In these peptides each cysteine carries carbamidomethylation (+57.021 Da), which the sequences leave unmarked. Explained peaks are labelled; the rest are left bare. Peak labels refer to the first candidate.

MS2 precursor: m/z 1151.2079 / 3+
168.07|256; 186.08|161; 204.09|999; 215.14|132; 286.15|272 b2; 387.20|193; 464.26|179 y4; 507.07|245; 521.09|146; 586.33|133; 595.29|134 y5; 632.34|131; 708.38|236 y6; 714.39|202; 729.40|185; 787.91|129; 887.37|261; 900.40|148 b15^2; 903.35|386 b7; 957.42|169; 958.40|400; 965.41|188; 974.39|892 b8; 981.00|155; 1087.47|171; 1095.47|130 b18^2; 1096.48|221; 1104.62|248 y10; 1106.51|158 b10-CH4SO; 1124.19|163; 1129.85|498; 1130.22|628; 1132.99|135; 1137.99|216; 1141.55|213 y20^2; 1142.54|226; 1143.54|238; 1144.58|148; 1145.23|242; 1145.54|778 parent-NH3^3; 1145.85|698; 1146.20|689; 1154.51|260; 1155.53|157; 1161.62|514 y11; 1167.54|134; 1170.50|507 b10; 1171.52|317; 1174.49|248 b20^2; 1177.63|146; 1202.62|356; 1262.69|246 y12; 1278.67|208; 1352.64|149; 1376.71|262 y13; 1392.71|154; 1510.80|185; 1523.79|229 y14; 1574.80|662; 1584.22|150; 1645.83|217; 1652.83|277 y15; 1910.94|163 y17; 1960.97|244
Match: [+42.0106]-SRPM[+15.9949]EEDAPVKNEEEEFNTGPLSVLMMSVK, 90%
Elemental formula: C146H235N37O53S3
Calculated mass: 3450.5993 Da
Precursor mass error: +0.7 ppm
Explained intensity: 35%
Backbone bonds with an ion: 14 of 29

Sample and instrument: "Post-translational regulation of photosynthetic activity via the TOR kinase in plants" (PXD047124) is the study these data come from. The biological source of the sample is Nicotiana benthamiana. Sample details: material: leaf. Digestion protease: trypsin. Instrument: Q Exactive, HCD.